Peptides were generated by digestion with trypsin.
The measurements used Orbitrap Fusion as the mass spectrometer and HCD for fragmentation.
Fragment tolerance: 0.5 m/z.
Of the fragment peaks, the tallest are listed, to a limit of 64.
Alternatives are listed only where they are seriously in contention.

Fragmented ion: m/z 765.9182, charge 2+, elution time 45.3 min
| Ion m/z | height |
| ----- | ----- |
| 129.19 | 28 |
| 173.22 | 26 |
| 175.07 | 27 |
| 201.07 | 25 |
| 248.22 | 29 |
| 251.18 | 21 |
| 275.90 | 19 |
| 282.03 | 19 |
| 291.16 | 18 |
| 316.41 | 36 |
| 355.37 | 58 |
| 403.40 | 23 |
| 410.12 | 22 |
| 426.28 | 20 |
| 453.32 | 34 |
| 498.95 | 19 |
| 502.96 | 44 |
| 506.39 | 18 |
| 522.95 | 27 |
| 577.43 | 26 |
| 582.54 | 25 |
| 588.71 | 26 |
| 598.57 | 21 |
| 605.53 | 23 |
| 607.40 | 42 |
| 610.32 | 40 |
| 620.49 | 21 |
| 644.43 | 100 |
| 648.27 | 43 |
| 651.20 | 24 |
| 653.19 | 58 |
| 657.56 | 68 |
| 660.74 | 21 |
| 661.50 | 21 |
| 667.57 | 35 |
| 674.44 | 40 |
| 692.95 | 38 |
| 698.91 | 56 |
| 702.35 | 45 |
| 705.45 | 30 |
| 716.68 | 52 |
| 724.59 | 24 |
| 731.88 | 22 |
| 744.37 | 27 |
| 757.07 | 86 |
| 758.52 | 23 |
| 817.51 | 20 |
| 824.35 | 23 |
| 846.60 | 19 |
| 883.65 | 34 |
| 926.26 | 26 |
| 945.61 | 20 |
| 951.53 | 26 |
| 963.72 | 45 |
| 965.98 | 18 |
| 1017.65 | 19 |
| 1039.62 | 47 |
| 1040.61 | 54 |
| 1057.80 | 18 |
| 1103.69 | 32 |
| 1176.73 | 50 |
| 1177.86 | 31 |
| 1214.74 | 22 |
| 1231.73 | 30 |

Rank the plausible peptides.
LLQHIEEEIAHAK 98%

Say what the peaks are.
y4 (426.28), y9 (1039.62), y10 (1176.73), y11++ (653.19), b5 (605.53), b11++ (657.56), b12++ (692.95), y1-H2O (129.19), b7-NH3 (846.60), a5 (577.43), b3 or y3 (355.37), parent-H2O++ (757.07), y10 iso1 (1177.86)

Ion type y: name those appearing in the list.
y4, y9, y10 and y11.

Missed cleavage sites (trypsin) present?
No site was missed.